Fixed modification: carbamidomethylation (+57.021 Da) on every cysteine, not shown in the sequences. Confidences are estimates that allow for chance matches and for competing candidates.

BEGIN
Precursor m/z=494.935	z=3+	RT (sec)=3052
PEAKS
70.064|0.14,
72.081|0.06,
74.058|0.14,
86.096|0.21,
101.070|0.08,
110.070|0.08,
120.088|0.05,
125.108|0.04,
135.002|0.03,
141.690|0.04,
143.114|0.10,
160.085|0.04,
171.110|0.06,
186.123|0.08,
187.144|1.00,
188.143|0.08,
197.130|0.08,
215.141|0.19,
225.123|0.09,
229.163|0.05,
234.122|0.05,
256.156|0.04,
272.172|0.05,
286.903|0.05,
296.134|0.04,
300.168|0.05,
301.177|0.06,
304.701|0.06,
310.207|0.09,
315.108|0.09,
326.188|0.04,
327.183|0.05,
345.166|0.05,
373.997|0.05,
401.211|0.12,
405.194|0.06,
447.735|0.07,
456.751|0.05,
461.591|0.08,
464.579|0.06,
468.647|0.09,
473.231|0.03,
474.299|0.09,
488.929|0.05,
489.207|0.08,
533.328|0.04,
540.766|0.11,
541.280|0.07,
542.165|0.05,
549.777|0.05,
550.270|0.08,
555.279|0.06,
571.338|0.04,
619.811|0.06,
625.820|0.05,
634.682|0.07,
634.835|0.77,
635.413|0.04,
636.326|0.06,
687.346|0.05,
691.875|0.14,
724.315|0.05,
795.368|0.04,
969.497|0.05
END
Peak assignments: 72.081 -> immonium V, 86.096 -> immonium L/I, 110.070 -> immonium H, 187.144 -> a2+, 197.130 -> b2-H2O+, 215.141 -> b2+, 296.134 -> internal GHT, 447.735 -> y8-H2O++, 456.751 -> y8++, 474.299 -> y4+, 488.929 -> p-H2O+++, 540.766 -> y10-H2O++, 549.777 -> y10++, 625.820 -> y12-H2O++, 634.835 -> y12++, 969.497 -> y9+
Possible peptides:
  TLGLEGHTEAVLSR [high, 90%]
Formula: C63H107N19O22
Calculated monoisotopic mass: 1481.7838 Da
Matched intensity: 49%
From protein: (4Fe-4S)-binding protein (HFX_1784, I3R5H8)
Protein positions: 640-653
Species: Haloferax mediterranei

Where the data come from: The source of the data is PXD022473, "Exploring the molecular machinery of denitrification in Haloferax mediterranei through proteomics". This one is from Haloferax mediterranei ATCC 33500. Sample conditions: strain: R-4 (ATCC 33500); material: membrane fraction (detergent micelles); genotype: wild type; treatment: anaerobic with 50 mM nitrate (denitrifying); time: 6 days anaerobic incubation; medium: 20% salt water with 0.5% yeast extract; extract: Triton X-100 solubilised membrane proteins; method: reversed-phase peptide LC, positive ESI QTOF, Auto MS/MS. Protease for the digest: trypsin. The spectra were recorded with CID fragmentation.